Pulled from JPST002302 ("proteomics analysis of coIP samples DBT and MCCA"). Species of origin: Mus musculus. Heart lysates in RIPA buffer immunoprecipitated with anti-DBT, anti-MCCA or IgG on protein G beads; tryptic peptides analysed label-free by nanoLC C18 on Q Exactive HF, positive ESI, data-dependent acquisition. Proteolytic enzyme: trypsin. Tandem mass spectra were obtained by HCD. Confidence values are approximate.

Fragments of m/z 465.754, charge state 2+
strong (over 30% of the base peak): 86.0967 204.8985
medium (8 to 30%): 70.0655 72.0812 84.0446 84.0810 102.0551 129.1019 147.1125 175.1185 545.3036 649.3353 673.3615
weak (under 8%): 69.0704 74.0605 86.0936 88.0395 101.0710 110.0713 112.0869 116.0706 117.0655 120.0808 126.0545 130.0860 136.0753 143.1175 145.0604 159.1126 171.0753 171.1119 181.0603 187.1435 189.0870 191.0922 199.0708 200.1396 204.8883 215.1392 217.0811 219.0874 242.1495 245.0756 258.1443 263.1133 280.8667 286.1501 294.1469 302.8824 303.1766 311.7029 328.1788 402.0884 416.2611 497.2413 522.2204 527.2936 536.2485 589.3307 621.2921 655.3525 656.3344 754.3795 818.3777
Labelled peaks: y1 +R at 175.1185 | y2 +Q at 303.1766 | y3 +L at 416.2611 | y4 +E at 545.3036 | y5 +Q at 673.3615 | b2 +SG at 145.0604 | b3 +I at 258.1443 | y2-NH3 at 286.1501 | y4-H2O at 527.2936 | y5-H2O at 655.3525 | y5-NH3 at 656.3344 | y5-H2O^2 at 328.1788 | a2 at 117.0655 | GI-CO internal at 143.1175 | GI internal at 171.1119 | IQ internal at 242.1495 | immonium E-H2O at 84.0446 | immonium L/I at 86.0967 | immonium Q at 101.0710 | immonium E at 102.0551 | immonium R-NH3 at 112.0869
Top hit: SGIQELQR
Est. probability: 99%
PTMs: none
Calculated monoisotopic mass: 929.4930 Da
Intensity explained: 50%
Bonds covered: 6 of 7
From protein: Myeloid leukemia factor 1 (Mlf1, Q9QWV4)
Taxon: Mus musculus
Measured neutral mass: 929.493 Da
Residues the ladder does not order: S1-G2